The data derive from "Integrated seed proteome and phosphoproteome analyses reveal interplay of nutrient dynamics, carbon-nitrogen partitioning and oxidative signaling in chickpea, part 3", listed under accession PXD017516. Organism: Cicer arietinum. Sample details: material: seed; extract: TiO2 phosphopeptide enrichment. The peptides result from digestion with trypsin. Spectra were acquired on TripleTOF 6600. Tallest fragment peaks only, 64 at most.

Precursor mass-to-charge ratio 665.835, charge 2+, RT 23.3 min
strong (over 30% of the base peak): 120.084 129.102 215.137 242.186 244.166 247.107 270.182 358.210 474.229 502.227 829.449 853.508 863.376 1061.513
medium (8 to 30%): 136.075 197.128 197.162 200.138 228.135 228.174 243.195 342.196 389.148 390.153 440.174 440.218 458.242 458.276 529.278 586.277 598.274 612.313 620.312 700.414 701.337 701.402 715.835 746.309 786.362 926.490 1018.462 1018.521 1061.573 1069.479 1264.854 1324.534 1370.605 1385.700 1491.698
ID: [-17.0265]-QYNIEDVKNPK
Match confidence: 0.98
Modified residues: cyclisation to pyroglutamate on the N-terminus
Formula: C59H91N15O20
Cleavages seen: 6 of 10
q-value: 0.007
Taxon: Cicer arietinum
Explained peaks: 244.166 = y2; 358.210 = y3; 700.414 = y6; 829.449 = y7; 389.148 = b3; 502.227 = b4; 746.309 = b6; 129.102 = y1-H2O; 342.196 = y6-NH3 2+; 1069.479 = b9-H2O; 247.107 = a2; 136.075 = imm(Y)